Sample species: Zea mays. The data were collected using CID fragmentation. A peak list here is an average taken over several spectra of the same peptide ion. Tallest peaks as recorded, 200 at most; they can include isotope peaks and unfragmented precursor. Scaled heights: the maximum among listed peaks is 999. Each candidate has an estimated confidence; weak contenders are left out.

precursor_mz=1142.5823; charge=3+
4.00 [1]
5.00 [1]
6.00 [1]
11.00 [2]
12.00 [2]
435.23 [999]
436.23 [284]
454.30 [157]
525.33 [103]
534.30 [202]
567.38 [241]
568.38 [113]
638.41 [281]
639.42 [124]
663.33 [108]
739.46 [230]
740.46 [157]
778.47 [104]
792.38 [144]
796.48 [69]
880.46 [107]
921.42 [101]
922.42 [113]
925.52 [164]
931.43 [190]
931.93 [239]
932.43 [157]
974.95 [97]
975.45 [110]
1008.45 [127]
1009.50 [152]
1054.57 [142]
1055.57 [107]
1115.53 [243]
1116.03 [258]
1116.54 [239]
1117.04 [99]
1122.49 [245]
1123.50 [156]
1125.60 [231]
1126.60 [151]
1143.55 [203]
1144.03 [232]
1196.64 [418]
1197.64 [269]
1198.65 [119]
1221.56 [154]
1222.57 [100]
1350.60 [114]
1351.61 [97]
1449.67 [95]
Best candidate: LVVAALATGEEAAPALSPDTVVEVNSEEEVPYR [confident]
Modified residues: none | Matched intensity: 91%
Peak identities: 435.23 -> y3, 1196.64 -> b13, 436.23 -> y3 M+1, 638.41 -> b7, 1197.64 -> b13 M+1, 1116.03 -> y20++ M+1, 1122.49 -> y9, 1115.53 -> y20++, 567.38 -> b6, 1116.54 -> y20++ M+2, 931.93 -> y16++ M+1, 1125.60 -> b12, 739.46 -> b8, 534.30 -> y4, 931.43 -> y16++, 925.52 -> b10, 740.46 -> b8 M+1, 932.43 -> y16++ M+2, 454.30 -> b5, 1123.50 -> y9 M+1, 1221.56 -> y10, 1126.60 -> b12 M+1, 792.38 -> y6, 1054.57 -> b11, 1008.45 -> y8, 639.42 -> b7 M+1, 1198.65 -> b13 M+2, 1350.60 -> y11, 922.42 -> y16-H2O++, 568.38 -> b6 M+1, 975.45 -> y17++ M+1, 663.33 -> y5, 1055.57 -> b11 M+1, 778.47 -> b9-H2O, 921.42 -> y7, 1222.57 -> y10 M+1, 1117.04 -> y20++ M+3, 1351.61 -> y11 M+1, 974.95 -> y17++, 1449.67 -> y12, 796.48 -> b9